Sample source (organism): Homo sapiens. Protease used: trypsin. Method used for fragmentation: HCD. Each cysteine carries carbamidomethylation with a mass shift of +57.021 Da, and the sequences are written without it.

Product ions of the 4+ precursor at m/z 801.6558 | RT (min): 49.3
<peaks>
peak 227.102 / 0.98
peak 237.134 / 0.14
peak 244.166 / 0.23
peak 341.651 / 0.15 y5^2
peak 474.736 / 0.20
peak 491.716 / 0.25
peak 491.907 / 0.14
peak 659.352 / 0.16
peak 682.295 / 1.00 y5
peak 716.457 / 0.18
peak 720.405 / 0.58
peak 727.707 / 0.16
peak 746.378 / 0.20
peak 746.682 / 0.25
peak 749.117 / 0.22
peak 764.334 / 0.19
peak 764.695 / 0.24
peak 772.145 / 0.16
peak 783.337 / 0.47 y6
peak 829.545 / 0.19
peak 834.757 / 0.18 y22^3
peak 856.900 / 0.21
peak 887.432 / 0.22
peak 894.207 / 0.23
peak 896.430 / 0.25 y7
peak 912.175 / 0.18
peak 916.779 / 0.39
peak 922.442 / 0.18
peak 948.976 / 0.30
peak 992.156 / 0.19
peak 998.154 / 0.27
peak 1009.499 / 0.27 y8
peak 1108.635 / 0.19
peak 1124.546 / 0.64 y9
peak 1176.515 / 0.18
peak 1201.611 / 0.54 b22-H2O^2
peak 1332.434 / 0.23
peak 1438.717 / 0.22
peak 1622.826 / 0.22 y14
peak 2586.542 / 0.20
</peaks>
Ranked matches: {"VLPEFDTPGHTLSWGKGQKDLLTPCYSR at M+1": "85%", "VLPEFDTPGHTLSWGKGQ[Deamidated]KDLLTPCYSR": "5%"}
Modified residues: only the fixed ones | Calculated monoisotopic mass: 3201.5917 Da | Bond coverage: 7 of 27 | Protein's organism: Homo sapiens | Measured neutral mass: 3202.594 Da (M+1 peak)